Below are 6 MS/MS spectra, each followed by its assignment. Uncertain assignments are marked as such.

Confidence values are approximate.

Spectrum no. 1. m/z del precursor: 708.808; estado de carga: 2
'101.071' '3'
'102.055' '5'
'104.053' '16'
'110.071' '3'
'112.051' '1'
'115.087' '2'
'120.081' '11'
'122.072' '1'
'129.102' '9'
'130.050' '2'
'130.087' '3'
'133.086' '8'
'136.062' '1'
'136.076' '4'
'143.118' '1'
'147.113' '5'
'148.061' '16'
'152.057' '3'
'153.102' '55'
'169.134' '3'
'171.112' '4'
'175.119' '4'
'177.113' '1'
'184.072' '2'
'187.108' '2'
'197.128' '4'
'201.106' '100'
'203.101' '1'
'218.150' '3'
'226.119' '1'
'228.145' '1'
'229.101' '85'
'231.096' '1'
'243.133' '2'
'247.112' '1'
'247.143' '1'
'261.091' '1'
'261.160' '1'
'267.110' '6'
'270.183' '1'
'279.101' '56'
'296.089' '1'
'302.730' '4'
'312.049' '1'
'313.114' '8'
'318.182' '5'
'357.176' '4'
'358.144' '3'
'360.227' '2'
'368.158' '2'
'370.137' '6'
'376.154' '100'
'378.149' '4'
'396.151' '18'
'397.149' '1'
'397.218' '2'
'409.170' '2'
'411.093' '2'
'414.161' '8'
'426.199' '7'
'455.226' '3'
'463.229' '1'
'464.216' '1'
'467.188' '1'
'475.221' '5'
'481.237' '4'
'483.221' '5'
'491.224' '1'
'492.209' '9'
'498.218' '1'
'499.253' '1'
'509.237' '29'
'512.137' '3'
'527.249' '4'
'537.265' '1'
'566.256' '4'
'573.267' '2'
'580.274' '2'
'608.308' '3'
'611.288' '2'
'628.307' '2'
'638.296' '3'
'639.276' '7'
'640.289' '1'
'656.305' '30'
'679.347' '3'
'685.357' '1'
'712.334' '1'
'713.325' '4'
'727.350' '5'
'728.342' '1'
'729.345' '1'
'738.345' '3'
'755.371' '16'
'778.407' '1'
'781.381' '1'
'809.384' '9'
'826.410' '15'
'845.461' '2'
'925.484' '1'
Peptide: TS(ph)NELFVAVPME
Certainty: 70%
Next best: T(ph)SNELFVAVPME, probability 5%
Peak assignments, taking the likeliest candidate: 376.154 is y3, 279.101 is y2, 148.061 is y1, 104.053 is imm. M, 120.081 is imm. F, 414.161 is b4-H3PO4, 318.182 is int. FVA, 475.221 is y4, 102.055 is imm. E, 357.176 is int. NEL, 527.249 is b5-H3PO4, 358.144 is y3-H2O, 512.137 is b4, 411.093 is int. S(ph)NE, 130.050 is y1-H2O, 360.227 is int. LFV, 270.183 is int. VAV, 261.091 is y2-H2O

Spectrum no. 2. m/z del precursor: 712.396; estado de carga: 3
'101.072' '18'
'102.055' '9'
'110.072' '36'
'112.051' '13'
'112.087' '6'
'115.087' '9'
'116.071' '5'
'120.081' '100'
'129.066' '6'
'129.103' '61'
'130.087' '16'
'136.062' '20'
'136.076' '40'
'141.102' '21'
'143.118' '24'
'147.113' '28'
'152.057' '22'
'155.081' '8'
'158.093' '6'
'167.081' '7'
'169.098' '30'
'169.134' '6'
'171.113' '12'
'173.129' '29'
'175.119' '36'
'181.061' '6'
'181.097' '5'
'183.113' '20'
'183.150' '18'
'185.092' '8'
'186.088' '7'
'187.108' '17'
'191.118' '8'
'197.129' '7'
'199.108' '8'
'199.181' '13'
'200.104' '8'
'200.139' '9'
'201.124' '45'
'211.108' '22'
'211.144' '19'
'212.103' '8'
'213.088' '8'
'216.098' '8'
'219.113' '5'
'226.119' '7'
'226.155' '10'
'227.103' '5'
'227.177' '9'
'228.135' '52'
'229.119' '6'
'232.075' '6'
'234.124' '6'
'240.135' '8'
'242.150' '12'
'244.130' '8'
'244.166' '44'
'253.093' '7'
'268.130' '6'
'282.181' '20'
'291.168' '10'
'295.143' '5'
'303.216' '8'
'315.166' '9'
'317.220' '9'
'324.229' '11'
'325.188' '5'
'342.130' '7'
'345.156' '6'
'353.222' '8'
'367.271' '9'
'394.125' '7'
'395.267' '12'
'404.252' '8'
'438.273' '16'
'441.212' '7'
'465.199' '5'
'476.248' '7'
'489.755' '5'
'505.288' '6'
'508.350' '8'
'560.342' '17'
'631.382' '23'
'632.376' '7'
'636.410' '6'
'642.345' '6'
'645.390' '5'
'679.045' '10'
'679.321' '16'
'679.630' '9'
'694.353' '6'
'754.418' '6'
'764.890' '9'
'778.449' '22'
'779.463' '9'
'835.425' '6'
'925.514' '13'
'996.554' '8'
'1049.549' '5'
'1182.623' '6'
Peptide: no confident match

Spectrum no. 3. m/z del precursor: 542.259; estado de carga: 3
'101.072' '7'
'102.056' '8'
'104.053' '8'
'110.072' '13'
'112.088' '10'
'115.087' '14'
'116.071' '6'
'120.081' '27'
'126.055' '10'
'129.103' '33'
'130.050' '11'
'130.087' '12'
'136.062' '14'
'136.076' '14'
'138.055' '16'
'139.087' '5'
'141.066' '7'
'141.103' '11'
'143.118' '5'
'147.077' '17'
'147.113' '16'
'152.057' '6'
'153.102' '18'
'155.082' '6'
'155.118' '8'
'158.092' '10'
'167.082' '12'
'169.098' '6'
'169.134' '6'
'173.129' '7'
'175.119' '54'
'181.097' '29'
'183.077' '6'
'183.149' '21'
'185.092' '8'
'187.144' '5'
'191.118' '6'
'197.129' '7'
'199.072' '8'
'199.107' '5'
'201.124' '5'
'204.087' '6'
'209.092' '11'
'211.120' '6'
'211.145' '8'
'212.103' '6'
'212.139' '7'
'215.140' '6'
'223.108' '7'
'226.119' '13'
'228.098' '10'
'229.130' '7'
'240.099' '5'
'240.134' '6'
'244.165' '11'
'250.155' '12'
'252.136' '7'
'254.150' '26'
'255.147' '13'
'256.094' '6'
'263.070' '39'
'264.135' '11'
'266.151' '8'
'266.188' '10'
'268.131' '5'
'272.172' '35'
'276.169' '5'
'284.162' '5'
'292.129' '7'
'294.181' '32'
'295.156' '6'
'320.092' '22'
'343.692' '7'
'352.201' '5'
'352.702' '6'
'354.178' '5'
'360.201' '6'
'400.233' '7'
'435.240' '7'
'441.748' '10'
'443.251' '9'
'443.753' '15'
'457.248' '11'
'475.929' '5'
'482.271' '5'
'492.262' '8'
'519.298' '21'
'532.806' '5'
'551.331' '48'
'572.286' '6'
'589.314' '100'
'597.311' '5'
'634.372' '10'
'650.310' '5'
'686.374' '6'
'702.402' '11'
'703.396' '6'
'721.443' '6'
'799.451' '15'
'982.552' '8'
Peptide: unknown

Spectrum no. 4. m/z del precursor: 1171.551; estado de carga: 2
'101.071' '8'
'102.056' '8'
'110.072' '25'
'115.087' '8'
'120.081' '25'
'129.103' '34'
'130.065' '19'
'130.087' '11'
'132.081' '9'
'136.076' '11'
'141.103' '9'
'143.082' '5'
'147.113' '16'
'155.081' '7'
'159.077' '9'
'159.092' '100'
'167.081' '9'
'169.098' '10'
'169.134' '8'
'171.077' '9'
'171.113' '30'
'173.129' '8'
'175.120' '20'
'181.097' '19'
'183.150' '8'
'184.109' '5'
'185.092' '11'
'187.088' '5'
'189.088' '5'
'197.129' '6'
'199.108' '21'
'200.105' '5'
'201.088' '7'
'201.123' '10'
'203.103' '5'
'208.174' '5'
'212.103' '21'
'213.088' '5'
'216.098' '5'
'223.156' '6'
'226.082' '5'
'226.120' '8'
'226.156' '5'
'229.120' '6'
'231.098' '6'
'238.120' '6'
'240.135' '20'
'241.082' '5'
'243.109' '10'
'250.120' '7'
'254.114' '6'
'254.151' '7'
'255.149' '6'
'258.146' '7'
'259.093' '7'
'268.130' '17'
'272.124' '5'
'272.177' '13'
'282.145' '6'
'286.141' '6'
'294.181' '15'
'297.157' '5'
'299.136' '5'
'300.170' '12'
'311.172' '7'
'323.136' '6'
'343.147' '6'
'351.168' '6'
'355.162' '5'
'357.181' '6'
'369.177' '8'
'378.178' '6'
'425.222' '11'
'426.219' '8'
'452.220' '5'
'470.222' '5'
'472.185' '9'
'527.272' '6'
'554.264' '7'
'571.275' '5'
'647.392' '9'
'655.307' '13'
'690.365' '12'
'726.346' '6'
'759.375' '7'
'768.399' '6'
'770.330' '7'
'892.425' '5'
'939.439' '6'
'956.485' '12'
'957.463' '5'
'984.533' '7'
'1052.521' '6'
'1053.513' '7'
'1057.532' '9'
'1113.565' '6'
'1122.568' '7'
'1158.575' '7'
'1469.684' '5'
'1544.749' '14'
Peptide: unassigned

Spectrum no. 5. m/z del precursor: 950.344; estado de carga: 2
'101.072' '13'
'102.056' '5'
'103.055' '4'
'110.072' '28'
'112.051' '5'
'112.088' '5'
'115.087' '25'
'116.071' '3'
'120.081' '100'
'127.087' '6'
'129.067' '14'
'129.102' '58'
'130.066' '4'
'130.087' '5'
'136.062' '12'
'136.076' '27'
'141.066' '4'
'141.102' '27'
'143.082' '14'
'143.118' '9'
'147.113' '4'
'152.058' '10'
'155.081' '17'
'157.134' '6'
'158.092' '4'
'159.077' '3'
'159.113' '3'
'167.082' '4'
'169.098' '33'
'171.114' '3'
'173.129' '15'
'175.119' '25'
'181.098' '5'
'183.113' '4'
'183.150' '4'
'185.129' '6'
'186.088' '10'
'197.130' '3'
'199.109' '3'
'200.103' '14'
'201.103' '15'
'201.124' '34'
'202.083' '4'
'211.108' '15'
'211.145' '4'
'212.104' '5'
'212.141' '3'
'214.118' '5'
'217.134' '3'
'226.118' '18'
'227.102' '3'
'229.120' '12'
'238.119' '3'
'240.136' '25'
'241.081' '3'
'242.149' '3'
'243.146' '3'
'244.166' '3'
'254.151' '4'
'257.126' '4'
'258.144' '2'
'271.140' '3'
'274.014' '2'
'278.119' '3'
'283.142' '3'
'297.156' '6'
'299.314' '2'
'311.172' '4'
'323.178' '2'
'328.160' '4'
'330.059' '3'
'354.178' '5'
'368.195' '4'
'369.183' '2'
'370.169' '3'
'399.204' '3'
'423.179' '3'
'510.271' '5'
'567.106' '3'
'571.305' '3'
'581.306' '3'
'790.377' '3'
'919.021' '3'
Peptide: unassigned

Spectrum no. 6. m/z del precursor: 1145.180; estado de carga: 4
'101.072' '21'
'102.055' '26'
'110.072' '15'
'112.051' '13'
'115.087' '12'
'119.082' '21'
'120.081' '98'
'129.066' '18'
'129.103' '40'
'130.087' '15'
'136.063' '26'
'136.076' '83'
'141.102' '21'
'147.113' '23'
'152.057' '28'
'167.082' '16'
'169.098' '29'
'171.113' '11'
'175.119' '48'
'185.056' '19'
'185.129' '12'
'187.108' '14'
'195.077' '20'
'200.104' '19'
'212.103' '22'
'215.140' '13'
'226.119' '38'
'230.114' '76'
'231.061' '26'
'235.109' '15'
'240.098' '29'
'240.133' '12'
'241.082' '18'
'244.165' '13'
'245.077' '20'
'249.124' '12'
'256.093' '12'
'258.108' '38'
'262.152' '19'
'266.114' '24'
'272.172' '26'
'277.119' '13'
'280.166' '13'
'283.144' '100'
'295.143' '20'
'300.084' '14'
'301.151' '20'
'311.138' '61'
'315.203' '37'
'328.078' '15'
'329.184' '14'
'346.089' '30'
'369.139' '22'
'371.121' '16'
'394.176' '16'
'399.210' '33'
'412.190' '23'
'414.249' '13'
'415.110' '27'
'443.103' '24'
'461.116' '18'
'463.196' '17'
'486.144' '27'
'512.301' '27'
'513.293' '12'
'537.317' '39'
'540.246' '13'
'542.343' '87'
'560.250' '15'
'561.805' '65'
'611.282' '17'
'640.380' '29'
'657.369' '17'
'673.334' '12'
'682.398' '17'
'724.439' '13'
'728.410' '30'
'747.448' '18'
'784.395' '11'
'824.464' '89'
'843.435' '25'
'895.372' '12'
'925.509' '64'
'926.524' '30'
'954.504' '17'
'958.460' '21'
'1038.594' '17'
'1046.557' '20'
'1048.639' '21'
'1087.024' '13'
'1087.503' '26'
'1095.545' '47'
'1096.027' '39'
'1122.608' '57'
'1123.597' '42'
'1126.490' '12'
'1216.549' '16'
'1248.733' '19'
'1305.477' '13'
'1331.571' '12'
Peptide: not identified

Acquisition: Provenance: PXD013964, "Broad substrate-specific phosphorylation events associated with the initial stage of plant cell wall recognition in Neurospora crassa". Organism: Neurospora crassa. The study asks how Neurospora crassa changes protein phosphorylation in the first minutes after sensing plant cell wall-related sugars. Sucrose-grown wild-type mycelium was starved briefly, then shifted for 2 min to D-galacturonic acid plus L-rhamnose, D-glucose, D-xylose, cellobiose or glucomannodextrins, or kept for 1 h without carbon, with 4 biological replicates. Global proteome and IMAC-enriched phosphoproteome were measured label-free. Protease for the digest: trypsin. The peptides were measured on Q Exactive.